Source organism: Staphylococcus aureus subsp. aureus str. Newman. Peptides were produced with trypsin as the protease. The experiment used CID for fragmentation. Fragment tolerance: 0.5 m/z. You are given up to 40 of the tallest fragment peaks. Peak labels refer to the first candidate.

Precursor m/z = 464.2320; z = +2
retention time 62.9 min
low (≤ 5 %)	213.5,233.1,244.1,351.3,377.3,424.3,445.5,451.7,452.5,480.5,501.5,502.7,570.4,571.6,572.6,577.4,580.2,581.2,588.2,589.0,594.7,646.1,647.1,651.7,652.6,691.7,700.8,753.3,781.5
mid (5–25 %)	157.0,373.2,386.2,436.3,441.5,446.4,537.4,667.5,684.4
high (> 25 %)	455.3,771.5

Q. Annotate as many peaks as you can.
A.
y3 +GFK: 351.3
y5 +GE: 537.4
y6 +F: 684.4
y7 +S: 771.5
y7^2: 386.2
b3 +GVS: 244.1
b6 +FGE: 577.4
b8 +GF: 781.5
b4-H2O: 373.2
prec-H2O^2: 455.3

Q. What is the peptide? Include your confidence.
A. GVSFGEGFK (prob. 0.99)

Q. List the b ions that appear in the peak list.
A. b3, b6 and b8.